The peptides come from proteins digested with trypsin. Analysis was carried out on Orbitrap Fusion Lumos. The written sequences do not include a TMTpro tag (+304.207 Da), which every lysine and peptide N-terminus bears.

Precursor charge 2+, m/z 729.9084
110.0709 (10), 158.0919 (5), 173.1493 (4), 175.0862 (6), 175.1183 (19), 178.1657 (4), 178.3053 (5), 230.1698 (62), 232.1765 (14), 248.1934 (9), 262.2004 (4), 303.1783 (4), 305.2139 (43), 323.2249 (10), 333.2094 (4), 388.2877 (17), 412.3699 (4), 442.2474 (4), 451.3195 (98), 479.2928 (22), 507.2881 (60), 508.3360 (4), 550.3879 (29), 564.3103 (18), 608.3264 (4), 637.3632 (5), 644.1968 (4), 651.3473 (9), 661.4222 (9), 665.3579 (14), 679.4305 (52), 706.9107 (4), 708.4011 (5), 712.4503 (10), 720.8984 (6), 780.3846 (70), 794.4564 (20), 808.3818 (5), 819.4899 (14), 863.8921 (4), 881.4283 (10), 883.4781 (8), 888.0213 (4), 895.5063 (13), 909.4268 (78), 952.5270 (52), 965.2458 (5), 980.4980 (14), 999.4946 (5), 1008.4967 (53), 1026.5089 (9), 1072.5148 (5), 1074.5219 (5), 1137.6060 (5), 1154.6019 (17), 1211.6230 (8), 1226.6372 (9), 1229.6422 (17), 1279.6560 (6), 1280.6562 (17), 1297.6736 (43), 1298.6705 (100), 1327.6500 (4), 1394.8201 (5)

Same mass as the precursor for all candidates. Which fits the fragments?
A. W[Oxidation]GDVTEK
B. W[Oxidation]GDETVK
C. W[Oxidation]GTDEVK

Candidate C, W[Oxidation]GTDEVK.

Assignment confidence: strong
Explained peaks: 451.3195 (y(1)) | 909.4268 (b(5)) | 780.3846 (b(4)) | 507.2881 (b(1)) | 1008.4967 (b(6)) | 679.4305 (y(3)) | 952.5270 (y(6)) | 305.2139 (tag ion) | 550.3879 (y(2)) | 479.2928 (a(1)) | 794.4564 (y(4)) | 564.3103 (b(2)) | 980.4980 (a(6)) | 665.3579 (b(3)) | 895.5063 (y(5)) | 881.4283 (a(5)) | 661.4222 (y(3)-H2O) | 720.8984 (precursor-H2O 2+) | 637.3632 (a(3))